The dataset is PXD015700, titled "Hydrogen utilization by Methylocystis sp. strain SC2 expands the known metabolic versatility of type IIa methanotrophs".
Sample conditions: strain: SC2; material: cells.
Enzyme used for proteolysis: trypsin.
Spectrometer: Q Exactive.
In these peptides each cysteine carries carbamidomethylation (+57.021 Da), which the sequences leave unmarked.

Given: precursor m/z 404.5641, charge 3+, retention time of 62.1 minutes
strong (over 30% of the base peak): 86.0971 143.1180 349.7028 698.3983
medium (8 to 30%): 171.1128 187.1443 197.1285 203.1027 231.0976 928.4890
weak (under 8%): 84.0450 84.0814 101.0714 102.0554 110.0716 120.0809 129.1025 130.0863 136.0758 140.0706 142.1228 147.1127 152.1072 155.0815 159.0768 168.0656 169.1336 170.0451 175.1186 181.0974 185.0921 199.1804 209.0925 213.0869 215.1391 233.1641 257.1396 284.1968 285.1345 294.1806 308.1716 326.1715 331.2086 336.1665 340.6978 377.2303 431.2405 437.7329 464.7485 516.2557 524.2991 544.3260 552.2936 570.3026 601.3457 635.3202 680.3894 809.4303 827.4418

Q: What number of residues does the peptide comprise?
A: 11 residues.

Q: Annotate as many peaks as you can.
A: {"147.1127": "y1", "294.1806": "y2", "431.2405": "y3", "544.3260": "y4", "601.3457": "y5", "698.3983": "y6", "349.7028": "y6++", "827.4418": "y7", "928.4890": "y8", "464.7485": "y8++", "171.1128": "b2", "284.1968": "b3", "129.1025": "y1-H2O", "130.0863": "y1-NH3", "809.4303": "y7-H2O", "143.1180": "a2", "155.0815": "PG internal", "187.1443": "IT-CO internal", "197.1285": "IT-H2O internal", "203.1027": "TE-CO internal", "213.0869": "TE-H2O internal", "215.1391": "IT internal", "231.0976": "TE internal", "257.1396": "HF-CO internal", "285.1345": "HF internal", "308.1716": "GLH internal", "552.2936": "PGLHF internal", "84.0450": "immonium E-H2O", "84.0814": "immonium K-NH3", "86.0971": "immonium L/I", "102.0554": "immonium E", "110.0716": "immonium H", "120.0809": "immonium F"}

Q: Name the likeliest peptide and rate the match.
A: GLITEPGLHFK
Estimated confidence: 99%

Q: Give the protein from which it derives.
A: Protein HflC (LMG27198_26030, A0A9W6GV47, Methylocystis echinoides), residues 46 to 56 (not unique: other genes encoding it, 1).

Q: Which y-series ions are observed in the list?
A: y1, y2, y3, y4, y5, y6, y7 and y8.

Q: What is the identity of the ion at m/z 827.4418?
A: The peak at m/z 827.4418 is assigned to y7, which represents the last 7 residues (EPGLHFK), charge 1+.